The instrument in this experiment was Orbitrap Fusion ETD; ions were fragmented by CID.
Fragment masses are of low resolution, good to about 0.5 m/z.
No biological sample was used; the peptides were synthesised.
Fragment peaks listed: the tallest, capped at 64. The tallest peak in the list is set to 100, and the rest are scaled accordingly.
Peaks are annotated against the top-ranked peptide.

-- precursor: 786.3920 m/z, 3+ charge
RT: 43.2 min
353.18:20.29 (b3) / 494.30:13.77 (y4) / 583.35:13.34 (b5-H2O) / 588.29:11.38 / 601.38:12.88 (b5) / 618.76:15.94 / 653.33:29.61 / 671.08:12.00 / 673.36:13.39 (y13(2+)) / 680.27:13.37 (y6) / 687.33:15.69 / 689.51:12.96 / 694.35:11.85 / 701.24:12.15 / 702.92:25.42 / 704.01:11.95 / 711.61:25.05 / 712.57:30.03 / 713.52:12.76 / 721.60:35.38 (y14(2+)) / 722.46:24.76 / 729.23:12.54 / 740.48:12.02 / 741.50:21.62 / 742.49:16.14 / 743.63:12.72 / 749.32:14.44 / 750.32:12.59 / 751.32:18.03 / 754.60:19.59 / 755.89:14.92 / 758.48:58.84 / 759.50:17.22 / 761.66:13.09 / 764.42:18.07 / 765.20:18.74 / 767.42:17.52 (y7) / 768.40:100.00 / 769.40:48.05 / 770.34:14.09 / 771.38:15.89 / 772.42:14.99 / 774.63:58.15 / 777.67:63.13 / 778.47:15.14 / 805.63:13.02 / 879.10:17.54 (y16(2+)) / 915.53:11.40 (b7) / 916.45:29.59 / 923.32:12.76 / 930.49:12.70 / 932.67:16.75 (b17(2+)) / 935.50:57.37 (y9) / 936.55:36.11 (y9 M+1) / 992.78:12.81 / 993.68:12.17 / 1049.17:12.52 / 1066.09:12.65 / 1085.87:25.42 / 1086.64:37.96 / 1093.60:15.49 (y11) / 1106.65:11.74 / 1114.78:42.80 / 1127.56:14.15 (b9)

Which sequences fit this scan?
[Gln->pyro-Glu]-QLQFTKWPDHGTPASADSFIK
Certainty: 99%

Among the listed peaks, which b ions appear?
b3, b5, b7, b9 and b17.